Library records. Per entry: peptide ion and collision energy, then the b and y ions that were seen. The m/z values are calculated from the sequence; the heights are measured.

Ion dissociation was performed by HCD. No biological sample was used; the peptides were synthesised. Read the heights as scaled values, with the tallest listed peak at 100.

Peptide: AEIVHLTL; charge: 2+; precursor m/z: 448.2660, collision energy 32
132.102(37) = y1
201.087(100) = b2
233.150(17) = y2
314.171(11) = b3
346.234(2) = y3
413.239(4) = b4
483.293(52) = y4
550.298(22) = b5
582.361(24) = y5
663.382(11) = b6
695.445(26) = y6
764.430(6) = b7
824.488(6) = y7

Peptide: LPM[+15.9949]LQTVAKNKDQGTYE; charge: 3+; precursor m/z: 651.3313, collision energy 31
148.060(100) = y1
211.144(19) = b2
311.124(83) = y2
358.180(19) = b3
412.171(4) = y3
469.193(4) = y4
471.264(7) = b4
541.759(6) = y9 2+
577.278(6) = y10 2+
597.251(6) = y5
599.322(13) = b5
677.336(7) = y12 2+
678.371(7) = b12 2+
700.370(13) = b6
741.365(4) = y13 2+
742.401(7) = b13 2+
770.911(4) = b14 2+
797.907(19) = y14 2+
799.438(9) = b7
821.435(19) = b15 2+
871.425(26) = y15 2+
902.967(9) = b16 2+
919.951(26) = y16 2+
954.416(15) = y8
1082.511(6) = y9
1153.548(7) = y10

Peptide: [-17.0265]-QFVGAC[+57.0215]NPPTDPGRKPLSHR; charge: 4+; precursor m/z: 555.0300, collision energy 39
175.119(11) = y1
259.108(2) = b2
349.877(3) = y9 3+
358.176(10) = b3
399.210(2) = y3
415.198(8) = b4
454.253(4) = y12 3+
475.786(1) = y8 2+
486.235(1) = b5
486.604(13) = y13 3+
524.312(100) = y9 2+
581.826(2) = y10 2+
609.347(6) = y5
632.349(4) = y11 2+
680.876(21) = y12 2+
729.402(25) = y13 2+
737.442(3) = y6
786.424(4) = y14 2+
1047.617(1) = y9

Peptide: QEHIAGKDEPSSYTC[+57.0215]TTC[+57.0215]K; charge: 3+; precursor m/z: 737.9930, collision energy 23
147.113(5) = y1
258.108(7) = b2
307.143(7) = y2
395.167(18) = b3
504.741(22) = b9 2+
508.251(20) = b4
509.239(8) = y4
553.267(4) = b10 2+
579.289(5) = b5
596.783(12) = b11 2+
602.752(84) = y10 2+
640.299(19) = b12 2+
669.269(15) = y5
721.831(22) = b13 2+
770.317(35) = y6
772.355(5) = b14 2+
817.345(45) = y14 2+
852.864(100) = y15 2+
909.406(35) = y16 2+
933.380(19) = y7
977.935(50) = y17 2+
1008.474(18) = b9
1020.412(19) = y8
1107.445(15) = y9
1204.497(22) = y10

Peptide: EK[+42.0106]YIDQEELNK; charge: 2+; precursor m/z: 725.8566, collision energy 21
147.113(9) = y1
261.156(23) = y2
300.155(41) = b2
374.240(16) = y3
463.219(17) = b3
503.282(16) = y4
576.283(23) = y9 2+
632.325(17) = y5
661.335(7) = y10 2+
691.330(4) = b5
760.384(20) = y6
819.388(2) = b6
875.411(100) = y7
948.431(3) = b7
988.495(52) = y8
1077.474(5) = b8
1151.558(89) = y9
1190.558(4) = b9
1304.600(2) = b10

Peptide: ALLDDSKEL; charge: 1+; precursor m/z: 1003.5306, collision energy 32
185.128(62) = b2
261.145(3) = y2
298.213(24) = b3
389.239(56) = y3
413.239(22) = b4
476.271(47) = y4
528.266(24) = b5
591.298(23) = y5
615.298(31) = b6
706.325(27) = y6
743.393(25) = b7
819.409(23) = y7
872.436(100) = b8

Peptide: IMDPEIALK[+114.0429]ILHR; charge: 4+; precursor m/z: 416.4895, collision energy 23
175.119(4) = y1
245.132(2) = b2
298.527(1) = y6 3+
312.178(7) = y2
322.207(9) = y7 3+
359.901(8) = y8 3+
360.159(13) = b3
390.746(15) = y5 2+
425.262(6) = y3
435.266(21) = y10 3+
447.288(39) = y6 2+
457.212(11) = b4
473.609(9) = y11 3+
482.806(100) = y7 2+
517.289(2) = y12 3+
538.346(8) = y4
539.348(36) = y8 2+
586.254(39) = b5
603.870(3) = y9 2+
652.396(15) = y10 2+
699.338(9) = b6
709.909(3) = y11 2+
770.375(2) = b7
780.484(4) = y5

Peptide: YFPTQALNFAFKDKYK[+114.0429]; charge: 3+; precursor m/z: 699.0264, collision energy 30
261.156(12) = y1
311.139(15) = b2
424.219(10) = y2
471.756(3) = y6 2+
507.274(1) = y7 2+
552.314(6) = y3
580.809(2) = y8 2+
637.830(5) = y9 2+
667.341(9) = y4
694.372(11) = y10 2+
729.891(28) = y11 2+
772.383(4) = b13 2+
793.920(35) = y12 2+
795.436(9) = y5
836.430(6) = b14 2+
844.444(42) = y13 2+
892.970(100) = y14 2+
942.504(10) = y6
966.504(2) = y15 2+
1013.541(8) = y7
1160.610(5) = y8
1274.653(7) = y9
1387.737(2) = y10
1458.774(3) = y11

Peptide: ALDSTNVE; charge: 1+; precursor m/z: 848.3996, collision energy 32
148.060(5) = y1
185.128(60) = b2
247.129(26) = y2
300.155(100) = b3
361.172(14) = y3
387.187(36) = b4
462.219(9) = y4
488.235(14) = b5
602.278(41) = b6
701.346(66) = b7

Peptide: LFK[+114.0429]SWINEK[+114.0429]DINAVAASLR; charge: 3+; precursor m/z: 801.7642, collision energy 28
175.119(5) = y1
261.160(8) = b2
288.203(3) = y2
375.235(10) = y3
446.272(14) = y4
503.298(33) = b3
517.309(49) = y5
590.330(8) = b4
616.378(41) = y6
636.357(9) = y11 2+
687.415(36) = y7
687.862(5) = b9 2+
700.878(6) = y12 2+
757.900(16) = y13 2+
776.409(9) = b5
801.458(100) = y8
814.442(12) = y14 2+
889.493(15) = b6
894.457(9) = b13 2+
907.481(10) = y15 2+
914.542(19) = y9
950.997(14) = y16 2+
1003.536(5) = b7
1015.029(4) = b16 2+
1029.569(31) = y10
1072.066(16) = y17 2+
1132.579(7) = b8
1145.601(3) = y18 2+
1271.707(4) = y11
1400.749(2) = y12
1489.743(2) = b10
1514.792(4) = y13

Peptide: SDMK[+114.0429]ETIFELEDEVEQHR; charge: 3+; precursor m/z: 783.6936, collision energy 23
175.119(7) = y1
203.066(6) = b2
312.178(7) = y2
334.107(4) = b3
399.199(6) = y6 2+
440.236(6) = y3
456.712(4) = y7 2+
521.233(7) = y8 2+
569.279(18) = y4
576.245(25) = b4
577.775(10) = y9 2+
598.269(7) = b9 2+
642.297(7) = y10 2+
654.811(6) = b10 2+
668.347(10) = y5
705.287(12) = b5
715.831(24) = y11 2+
772.373(21) = y12 2+
776.845(3) = b12 2+
797.390(9) = y6
806.335(4) = b6
822.897(41) = y13 2+
841.367(3) = b13 2+
887.418(100) = y14 2+
912.417(18) = y7
919.419(13) = b7
1008.487(46) = y15 2+
1041.460(12) = y8
1066.487(3) = b8
1074.007(12) = y16 2+
1087.981(4) = b17 2+
1195.530(9) = b9

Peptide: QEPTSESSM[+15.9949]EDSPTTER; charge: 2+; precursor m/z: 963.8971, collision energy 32
175.119(7) = y1
258.108(15) = b2
304.162(4) = y2
355.161(2) = b3
405.209(6) = y3
456.209(1) = b4
506.257(2) = y4
603.310(23) = y5
672.284(3) = b6
690.342(30) = y6
736.296(4) = y13 2+
786.820(2) = y14 2+
805.369(13) = y7
835.346(100) = y15 2+
934.411(14) = y8
1081.447(8) = y9
1168.479(14) = y10
1255.511(24) = y11
1384.553(6) = y12
1471.585(6) = y13
1572.633(1) = y14
1669.686(6) = y15

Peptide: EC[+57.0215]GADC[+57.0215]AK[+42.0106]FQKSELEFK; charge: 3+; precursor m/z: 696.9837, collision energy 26
147.113(2) = y1
290.081(6) = b2
294.181(8) = y2
347.102(1) = b3
423.224(1) = y3
440.742(3) = y7 2+
536.308(2) = y4
578.306(9) = y9 2+
663.359(10) = y10 2+
698.877(21) = y11 2+
752.383(5) = y6
778.893(37) = y12 2+
836.406(70) = y13 2+
871.925(22) = y14 2+
880.477(2) = y7
900.435(100) = y15 2+
980.451(4) = y16 2+
1008.536(2) = y8
1155.604(3) = y9

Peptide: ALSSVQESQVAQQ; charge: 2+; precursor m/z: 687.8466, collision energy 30
147.076(100) = y1
185.128(14) = b2
272.160(7) = b3
275.135(32) = y2
346.172(21) = y3
359.193(2) = b4
445.241(8) = y4
458.261(7) = b5
573.299(4) = y5
586.320(8) = b6
660.331(6) = y6
715.362(13) = b7
789.374(1) = y7
802.394(6) = b8
917.432(4) = y8
930.453(18) = b9
1029.521(16) = b10
1100.558(8) = b11
1228.617(3) = b12